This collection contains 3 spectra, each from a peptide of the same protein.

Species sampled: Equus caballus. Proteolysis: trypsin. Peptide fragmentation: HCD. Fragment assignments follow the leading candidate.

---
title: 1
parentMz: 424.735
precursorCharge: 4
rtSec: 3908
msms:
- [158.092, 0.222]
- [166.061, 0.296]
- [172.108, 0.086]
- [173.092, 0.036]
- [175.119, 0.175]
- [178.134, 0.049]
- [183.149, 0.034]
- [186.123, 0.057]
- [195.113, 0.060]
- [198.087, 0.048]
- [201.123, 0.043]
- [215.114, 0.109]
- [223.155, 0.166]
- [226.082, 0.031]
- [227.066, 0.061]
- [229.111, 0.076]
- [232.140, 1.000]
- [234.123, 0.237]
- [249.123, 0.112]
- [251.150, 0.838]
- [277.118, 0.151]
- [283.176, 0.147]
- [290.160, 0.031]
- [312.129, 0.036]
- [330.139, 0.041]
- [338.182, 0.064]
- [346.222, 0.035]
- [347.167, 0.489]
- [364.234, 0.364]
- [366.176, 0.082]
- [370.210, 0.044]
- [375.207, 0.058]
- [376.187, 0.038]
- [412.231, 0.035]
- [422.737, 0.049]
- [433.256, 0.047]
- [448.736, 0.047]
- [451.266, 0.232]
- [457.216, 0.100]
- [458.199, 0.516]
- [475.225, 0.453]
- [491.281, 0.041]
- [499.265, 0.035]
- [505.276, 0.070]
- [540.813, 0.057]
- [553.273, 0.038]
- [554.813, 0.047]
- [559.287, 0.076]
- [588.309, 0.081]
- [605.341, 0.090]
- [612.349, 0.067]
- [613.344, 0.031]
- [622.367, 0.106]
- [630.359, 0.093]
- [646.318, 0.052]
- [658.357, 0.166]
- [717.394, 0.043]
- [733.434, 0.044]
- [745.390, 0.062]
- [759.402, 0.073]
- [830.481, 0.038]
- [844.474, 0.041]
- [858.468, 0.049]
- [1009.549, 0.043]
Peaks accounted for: 175.119 y1 +R; 232.140 y2 +G; 347.167 y3 +D; 475.225 y4 +Q; 588.309 y5 +L; 251.150 b2 +IH; 364.234 b3 +L; 451.266 b4 +S; 605.341 b6 +PG; 733.434 b7 +K; 1009.549 b9 +FE; 505.276 b9++; 554.813 b10++ +V; 370.210 b10+++; 158.092 y1-NH3; 215.114 y2-NH3; 330.139 y3-NH3; 457.216 y4-H2O; 458.199 y4-NH3; 229.111 y4-H2O++; 346.222 b3-H2O; 433.256 b4-H2O; 223.155 a2; 186.123 internal GK; 201.123 internal LS; 249.123 internal FE-CO; 277.118 internal FE; 283.176 internal PGK; 338.182 internal HLS; 376.187 internal FEV; 559.287 internal PGKFE; 658.357 internal PGKFEV
Plausible peptides:
1. IHLSPGKFEVLQDGR: near certain

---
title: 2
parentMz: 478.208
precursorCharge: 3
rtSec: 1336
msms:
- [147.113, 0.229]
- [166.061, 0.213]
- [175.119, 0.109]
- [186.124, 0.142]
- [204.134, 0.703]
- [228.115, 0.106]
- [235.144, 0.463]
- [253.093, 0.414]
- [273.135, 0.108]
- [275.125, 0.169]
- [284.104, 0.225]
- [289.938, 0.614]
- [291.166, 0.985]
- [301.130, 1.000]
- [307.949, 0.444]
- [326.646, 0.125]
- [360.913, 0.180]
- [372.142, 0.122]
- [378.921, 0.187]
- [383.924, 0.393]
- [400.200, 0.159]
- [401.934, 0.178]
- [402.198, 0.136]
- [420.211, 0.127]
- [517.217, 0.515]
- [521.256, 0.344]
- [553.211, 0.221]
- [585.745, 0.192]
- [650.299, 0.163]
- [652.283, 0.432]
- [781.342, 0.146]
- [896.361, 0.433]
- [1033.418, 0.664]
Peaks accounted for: 147.113 y1 +K; 204.134 y2 +G; 291.166 y3 +S; 420.211 y4 +E; 521.256 y5 +T; 650.299 y6 +E; 781.342 y7 +M; 896.361 y8 +D; 1033.418 y9 +H; 517.217 y9++; 585.745 y10++ +H; 400.200 b3 +VYH; 652.283 b5 +HD; 326.646 b5++; 186.124 y2-H2O; 402.198 y4-H2O; 235.144 a2; 253.093 internal HD; 273.135 internal YH-CO; 275.125 internal HH; 301.130 internal YH; 553.211 internal YHHD
Plausible peptides:
1. VYHHDMETESGK: near certain

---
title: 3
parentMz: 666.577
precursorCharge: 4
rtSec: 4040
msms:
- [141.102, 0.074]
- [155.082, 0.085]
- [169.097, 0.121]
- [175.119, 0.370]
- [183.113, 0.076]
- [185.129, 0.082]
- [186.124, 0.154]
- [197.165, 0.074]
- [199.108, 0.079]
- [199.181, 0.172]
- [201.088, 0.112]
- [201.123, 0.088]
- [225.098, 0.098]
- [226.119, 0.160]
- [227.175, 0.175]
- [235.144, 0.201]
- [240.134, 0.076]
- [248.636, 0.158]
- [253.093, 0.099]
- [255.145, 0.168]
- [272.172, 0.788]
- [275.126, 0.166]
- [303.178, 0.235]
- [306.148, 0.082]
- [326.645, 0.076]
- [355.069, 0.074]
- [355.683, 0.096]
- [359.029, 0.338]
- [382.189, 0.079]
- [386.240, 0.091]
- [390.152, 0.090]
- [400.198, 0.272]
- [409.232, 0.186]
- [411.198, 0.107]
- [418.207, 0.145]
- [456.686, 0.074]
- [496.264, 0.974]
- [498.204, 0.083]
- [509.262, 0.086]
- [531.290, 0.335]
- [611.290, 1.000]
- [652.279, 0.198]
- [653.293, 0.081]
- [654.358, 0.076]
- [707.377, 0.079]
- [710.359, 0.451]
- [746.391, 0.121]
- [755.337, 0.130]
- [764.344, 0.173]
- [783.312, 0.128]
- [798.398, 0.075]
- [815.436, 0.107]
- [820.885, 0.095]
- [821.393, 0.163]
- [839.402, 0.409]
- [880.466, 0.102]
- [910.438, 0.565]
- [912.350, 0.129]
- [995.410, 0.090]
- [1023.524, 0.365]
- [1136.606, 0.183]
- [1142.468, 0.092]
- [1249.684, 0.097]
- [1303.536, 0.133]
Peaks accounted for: 175.119 y1 +R; 272.172 y2 +P; 409.232 y3 +H; 496.264 y4 +S; 248.636 y4++; 611.290 y5 +D; 306.148 y5++; 710.359 y6 +V; 355.683 y6++; 839.402 y7 +E; 910.438 y8 +A; 1023.524 y9 +L; 1136.606 y10 +L; 1249.684 y11 +L; 400.198 b3 +VYH; 652.279 b5 +HD; 326.645 b5++; 456.686 b7++ +ME; 1142.468 b9 +TE; 764.344 b13++; 820.885 b14++ +L; 255.145 y2-NH3; 821.393 y7-H2O; 411.198 y7-H2O++; 382.189 b3-H2O; 995.410 b8-H2O; 498.204 b8-H2O++; 755.337 b13-H2O++; 235.144 a2; 185.129 internal LA; 186.124 internal GK; 199.181 internal LL-CO; 201.088 internal AE; 225.098 internal SH; 227.175 internal LL; 253.093 internal HD; 275.126 internal HH; 386.240 internal SGKL; 390.152 internal HHD
Plausible peptides:
1. VYHHDMETESGKLLLAEVDSHPR: near certain

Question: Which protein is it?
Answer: Vanin 2 (VNN1, A0A5F5Q314).

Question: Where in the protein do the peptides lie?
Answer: VYHHDMETESGK (287-298), VYHHDMETESGKLLLAEVDSHPR (287-309), IHLSPGKFEVLQDGR (449-463).

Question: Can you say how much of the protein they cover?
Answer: 38 of the 517 residues, or 7%.